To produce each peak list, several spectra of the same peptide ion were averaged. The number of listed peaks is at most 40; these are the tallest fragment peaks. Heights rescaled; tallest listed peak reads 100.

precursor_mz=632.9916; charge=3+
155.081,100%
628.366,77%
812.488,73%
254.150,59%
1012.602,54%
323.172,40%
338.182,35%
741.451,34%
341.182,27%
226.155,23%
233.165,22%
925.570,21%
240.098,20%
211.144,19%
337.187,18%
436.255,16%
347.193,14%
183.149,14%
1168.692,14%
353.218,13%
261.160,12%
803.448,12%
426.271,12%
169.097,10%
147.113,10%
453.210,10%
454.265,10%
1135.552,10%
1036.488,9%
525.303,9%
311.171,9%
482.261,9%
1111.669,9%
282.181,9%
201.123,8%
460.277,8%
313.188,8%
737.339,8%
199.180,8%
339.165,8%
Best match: Q[Gln->pyro-Glu]QVNVPLVADIHFDYR (high, 90%)
PTMs: cyclisation to pyroglutamate on Q1; Monoisotopic mass: 1895.9530 Da; Share of listed intensity explained: 12%; Bond coverage: 7 of 15; Residues whose order the peaks leave open: Q1-Q2, V5-L7, A9-I11, H12-D14, Y15-R16
Fragment assignments:
155.081,100% ?
628.366,77% ?
812.488,73% ?
254.150,59% ?
1012.602,54% ?
323.172,40% ?
338.182,35% y2
741.451,34% ?
341.182,27% ?
226.155,23% ?
233.165,22% ?
925.570,21% ?
240.098,20% b2
211.144,19% ?
337.187,18% ?
436.255,16% ?
347.193,14% ?
183.149,14% ?
1168.692,14% ?
353.218,13% ?
261.160,12% ?
803.448,12% ?
426.271,12% ?
169.097,10% ?
147.113,10% ?
453.210,10% b4
454.265,10% ?
1135.552,10% y9
1036.488,9% y8
525.303,9% ?
311.171,9% a3
482.261,9% ?
1111.669,9% ?
282.181,9% ?
201.123,8% ?
460.277,8% ?
313.188,8% ?
737.339,8% y5
199.180,8% ?
339.165,8% b3

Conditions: Species of origin: Escherichia coli. Fragmentation technique: HCD.